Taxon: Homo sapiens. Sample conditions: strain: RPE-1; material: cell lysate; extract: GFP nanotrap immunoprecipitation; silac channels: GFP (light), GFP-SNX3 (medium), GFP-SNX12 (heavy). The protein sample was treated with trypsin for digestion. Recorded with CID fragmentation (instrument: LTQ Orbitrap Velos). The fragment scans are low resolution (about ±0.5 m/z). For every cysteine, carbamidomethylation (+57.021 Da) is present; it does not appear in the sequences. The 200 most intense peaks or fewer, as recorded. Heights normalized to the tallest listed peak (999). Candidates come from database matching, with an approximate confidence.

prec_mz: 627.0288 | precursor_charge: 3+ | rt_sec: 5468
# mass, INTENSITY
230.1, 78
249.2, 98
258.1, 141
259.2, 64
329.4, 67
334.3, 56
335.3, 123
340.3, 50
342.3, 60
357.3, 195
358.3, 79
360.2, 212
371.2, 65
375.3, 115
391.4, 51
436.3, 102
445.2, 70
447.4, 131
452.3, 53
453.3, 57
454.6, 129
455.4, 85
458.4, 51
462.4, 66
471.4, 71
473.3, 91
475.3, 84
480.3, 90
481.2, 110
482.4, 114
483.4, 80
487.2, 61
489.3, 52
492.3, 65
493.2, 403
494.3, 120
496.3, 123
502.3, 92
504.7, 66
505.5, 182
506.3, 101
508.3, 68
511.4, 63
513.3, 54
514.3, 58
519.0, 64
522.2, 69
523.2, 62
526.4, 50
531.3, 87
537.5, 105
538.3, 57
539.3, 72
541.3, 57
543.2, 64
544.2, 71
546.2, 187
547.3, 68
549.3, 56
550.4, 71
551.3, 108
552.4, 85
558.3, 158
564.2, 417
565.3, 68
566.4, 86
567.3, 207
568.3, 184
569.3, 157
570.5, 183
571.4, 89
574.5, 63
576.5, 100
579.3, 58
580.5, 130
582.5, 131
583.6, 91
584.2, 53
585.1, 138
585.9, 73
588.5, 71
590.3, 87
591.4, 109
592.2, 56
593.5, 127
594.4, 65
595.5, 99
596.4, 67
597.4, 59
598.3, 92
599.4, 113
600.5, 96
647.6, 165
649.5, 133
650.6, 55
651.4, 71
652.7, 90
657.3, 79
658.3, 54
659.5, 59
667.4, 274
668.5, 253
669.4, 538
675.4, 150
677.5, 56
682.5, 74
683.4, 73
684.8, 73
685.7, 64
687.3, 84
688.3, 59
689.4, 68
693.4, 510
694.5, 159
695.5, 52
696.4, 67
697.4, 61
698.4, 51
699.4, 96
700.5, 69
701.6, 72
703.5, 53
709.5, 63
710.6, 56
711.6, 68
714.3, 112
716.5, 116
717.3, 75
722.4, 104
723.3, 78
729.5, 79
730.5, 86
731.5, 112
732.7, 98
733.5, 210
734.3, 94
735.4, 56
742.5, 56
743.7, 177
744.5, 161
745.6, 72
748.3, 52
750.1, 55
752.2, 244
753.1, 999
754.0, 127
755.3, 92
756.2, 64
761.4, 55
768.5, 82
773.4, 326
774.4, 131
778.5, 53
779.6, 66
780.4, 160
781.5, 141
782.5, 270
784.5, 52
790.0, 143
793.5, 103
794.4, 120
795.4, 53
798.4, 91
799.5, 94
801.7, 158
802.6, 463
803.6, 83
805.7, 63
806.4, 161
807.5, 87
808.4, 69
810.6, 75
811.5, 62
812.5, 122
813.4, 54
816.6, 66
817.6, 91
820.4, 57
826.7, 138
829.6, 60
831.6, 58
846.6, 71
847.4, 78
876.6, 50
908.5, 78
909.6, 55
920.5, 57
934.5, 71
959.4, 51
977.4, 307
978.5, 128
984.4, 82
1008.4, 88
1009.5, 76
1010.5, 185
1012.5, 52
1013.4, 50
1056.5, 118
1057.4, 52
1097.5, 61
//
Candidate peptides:
- QFVPIK[Label:2H(4)]VEQIEAGTPGR[Label:13C(6)] [99%]
Mods: a SILAC label on K6 and a heavy SILAC label on R17 | Formula: C78[13C]6H133[2H]4N23O25 | Calculated mass: 1878.0608 Da | Precursor mass error: +2.0 ppm | Matched intensity: 21% | Cleavages seen: 10 of 16 | Source protein: Thioredoxin reductase 1, cytoplasmic (TXNRD1, Q16881)
Fragment annotation: y14++ 753.1, y7+ 693.4, y15++ 802.6, y6+ 564.2, y5+ 493.2, b5-H2O+ 567.3, y8+ 806.4, y7+ isotope 694.5, b2-H2O+ 258.1, y3+ 335.3, y5+ isotope 494.3, b3+ 375.3, b9++ 537.5, b13++ 722.4, y4+ 436.3, b6-H2O+ 699.4, b8++ 473.3, y8+ isotope 807.5, y9+ 934.5, y6+ isotope 565.3, b7+ 816.6